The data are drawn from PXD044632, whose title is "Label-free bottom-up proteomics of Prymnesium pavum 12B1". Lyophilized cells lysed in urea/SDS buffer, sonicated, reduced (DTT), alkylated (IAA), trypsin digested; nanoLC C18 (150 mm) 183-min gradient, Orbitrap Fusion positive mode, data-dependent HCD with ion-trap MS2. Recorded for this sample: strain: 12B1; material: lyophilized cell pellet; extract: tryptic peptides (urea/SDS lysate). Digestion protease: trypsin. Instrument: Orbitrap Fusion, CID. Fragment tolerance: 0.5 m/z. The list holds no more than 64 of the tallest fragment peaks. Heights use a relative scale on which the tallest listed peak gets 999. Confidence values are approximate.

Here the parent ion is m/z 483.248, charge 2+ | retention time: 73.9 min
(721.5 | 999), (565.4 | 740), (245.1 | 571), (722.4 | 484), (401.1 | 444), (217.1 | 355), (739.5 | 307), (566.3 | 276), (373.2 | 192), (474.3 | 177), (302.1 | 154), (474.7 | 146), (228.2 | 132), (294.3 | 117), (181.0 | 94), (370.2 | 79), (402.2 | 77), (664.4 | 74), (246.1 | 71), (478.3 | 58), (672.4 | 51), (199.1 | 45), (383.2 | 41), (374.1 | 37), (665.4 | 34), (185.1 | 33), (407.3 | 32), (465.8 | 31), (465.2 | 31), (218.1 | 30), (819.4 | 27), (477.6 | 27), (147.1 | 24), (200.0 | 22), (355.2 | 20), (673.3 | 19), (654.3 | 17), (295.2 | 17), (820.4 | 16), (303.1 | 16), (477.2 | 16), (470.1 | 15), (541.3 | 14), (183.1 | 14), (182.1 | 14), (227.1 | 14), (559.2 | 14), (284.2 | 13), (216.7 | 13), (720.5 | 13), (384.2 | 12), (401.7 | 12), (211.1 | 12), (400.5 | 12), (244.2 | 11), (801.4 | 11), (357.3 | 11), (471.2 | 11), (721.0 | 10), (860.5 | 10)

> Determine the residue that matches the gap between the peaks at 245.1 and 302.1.
The gap is 57.0, which matches glycine (G), residue mass 57.0.

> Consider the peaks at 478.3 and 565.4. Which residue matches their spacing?
Measured gap 87.1 versus residue mass 87.0: a match to serine (S).

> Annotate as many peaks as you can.
y(1) +K 147.1
y(2) +F 294.3
y(3) +I 407.3
y(4) +A 478.3
y(5) +S 565.4
y(6) +V 664.4
y(7) +G 721.5
b(2) +DE 245.1
b(3) +G 302.1
b(4) +V 401.1
b(7) +SAI 672.4
b(8) +F 819.4
b(4)-H2O 383.2
a(2) 217.1
a(4) 373.2
p-H2O^2 474.3
b(4)-H2O M+1 384.2
y(5) M+1 566.3
y(6) M+1 665.4
b(7) M+1 673.3
y(7) M+1 722.4
b(8) M+1 820.4

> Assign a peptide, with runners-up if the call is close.
DEGVSAIFK
Confidence: very high, 99%

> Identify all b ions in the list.
b2, b3, b4, b7 and b8.

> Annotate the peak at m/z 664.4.
Identity of m/z 664.4: y(6) - the last 6 residues (VSAIFK), charge 1+.

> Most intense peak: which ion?
It is y(7) at m/z 721.5: the last 7 residues (GVSAIFK), charge 1+.

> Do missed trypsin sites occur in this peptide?
Missed sites: 0.